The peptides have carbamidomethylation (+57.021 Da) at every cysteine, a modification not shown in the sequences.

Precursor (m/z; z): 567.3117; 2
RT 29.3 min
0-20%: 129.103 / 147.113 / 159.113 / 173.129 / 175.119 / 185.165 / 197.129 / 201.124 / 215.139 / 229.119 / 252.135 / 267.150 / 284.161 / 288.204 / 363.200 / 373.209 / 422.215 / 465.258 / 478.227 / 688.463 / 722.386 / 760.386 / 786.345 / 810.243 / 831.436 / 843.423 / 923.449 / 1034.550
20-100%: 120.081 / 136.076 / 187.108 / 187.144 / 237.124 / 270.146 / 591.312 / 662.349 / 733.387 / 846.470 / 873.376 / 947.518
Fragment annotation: 175.119 y1 +R | 363.200 y3 +ST | 478.227 y4 +D | 591.312 y5 +L | 662.349 y6 +A | 733.387 y7 +A | 846.470 y8 +L | 947.518 y9 +T | 1034.550 y10 +S | 187.108 b2 +VS | 465.258 y9-H2O++ | 270.146 b3-H2O | 159.113 a2 | 187.144 internal TL-CO | 197.129 internal TL-H2O | 201.124 internal LD-CO | 215.139 internal TL | 229.119 internal LD | 373.209 internal STLA
What it could be:
- VSTLAALDSTR (99%)
PTMs: none
Theoretical neutral mass: 1132.6088 Da
Precursor error: +0.0 ppm
Bond coverage: 9 of 10
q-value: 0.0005
Precursor neutral mass: 1132.609 Da
Specificity: one end was not made by the enzyme
Order not shown by the fragments: S9-T10

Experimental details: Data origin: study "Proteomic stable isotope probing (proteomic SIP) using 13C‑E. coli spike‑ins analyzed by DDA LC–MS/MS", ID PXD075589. Sample conditions: organism: mouse gut microbiome with Escherichia coli spike-in; material: feces peptides spiked with E. coli peptides; treatment: 13C-labeled E. coli peptide spike-in; dose: 2 atom% 13C. The protein sample was treated with trypsin for digestion. Which instrument and fragmentation? Orbitrap Fusion and HCD.